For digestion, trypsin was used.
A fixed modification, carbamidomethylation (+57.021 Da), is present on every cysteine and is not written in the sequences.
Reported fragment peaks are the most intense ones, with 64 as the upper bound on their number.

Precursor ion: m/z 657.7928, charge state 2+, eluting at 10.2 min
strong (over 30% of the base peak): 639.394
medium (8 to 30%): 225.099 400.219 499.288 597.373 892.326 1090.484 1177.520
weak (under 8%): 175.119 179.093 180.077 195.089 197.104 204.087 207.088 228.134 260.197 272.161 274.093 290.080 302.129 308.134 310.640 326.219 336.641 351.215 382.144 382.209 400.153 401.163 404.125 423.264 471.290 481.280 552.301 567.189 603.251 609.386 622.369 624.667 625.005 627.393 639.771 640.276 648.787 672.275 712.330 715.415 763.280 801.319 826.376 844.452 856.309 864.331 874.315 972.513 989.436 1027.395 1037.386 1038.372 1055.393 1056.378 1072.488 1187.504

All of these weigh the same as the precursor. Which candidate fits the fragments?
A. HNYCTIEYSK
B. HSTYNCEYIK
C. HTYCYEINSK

B, namely HSTYNCEYIK. The counts of b and y ions that match are 1 for A, 15 for B and 1 for C.

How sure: 99%
Peak annotations:
- 225.099: b_2
- 892.326: b_7
- 1177.520: y_9
- 1090.484: y_8
- 1055.393: b_8
- 260.197: y_2
- 648.787: p-H2O 2+
- 423.264: y_3
- 207.088: b_2-H2O
- 826.376: y_6
- 989.436: y_7
- 874.315: b_7-H2O
- 603.251: b_5
- 197.104: a_2
- 1037.386: b_8-H2O
- 1027.395: a_8
- 763.280: b_6
- 1038.372: b_8-NH3
- 567.189: internal YNCE
- 552.301: y_4
- 404.125: internal NCE
- 712.330: y_5
- 302.129: b_5 2+
- 1072.488: y_8-H2O
- 864.331: a_7
- 382.144: b_6 2+
- 308.134: b_3-H2O